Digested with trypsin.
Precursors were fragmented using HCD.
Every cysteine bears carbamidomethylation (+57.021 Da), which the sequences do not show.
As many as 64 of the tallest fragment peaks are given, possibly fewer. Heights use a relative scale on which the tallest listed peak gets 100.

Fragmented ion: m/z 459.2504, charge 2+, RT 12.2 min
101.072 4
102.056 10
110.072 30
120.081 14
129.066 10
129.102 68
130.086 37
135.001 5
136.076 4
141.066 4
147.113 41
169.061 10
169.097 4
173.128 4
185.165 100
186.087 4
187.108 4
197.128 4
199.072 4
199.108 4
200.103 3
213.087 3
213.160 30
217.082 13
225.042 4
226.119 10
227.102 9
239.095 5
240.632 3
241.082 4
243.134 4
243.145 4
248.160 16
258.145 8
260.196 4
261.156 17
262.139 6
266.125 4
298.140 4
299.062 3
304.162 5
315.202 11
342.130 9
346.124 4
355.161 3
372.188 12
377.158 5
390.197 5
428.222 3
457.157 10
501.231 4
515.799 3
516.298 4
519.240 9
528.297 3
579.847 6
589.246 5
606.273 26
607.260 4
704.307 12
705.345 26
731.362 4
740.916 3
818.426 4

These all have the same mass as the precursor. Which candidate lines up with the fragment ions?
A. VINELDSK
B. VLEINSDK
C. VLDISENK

Answer: C
Number of matched b and y ions: 4 for A, 5 for B and 7 for C.

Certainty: 0.95
Peaks accounted for:
- 185.165: a2
- 129.102: y1-H2O
- 147.113: y1
- 130.086: y1-NH3
- 213.160: b2
- 705.345: y6
- 261.156: y2
- 372.188: y3-H2O
- 102.056: imm. E
- 390.197: y3
- 243.145: y2-H2O
- 818.426: y7
- 528.297: b5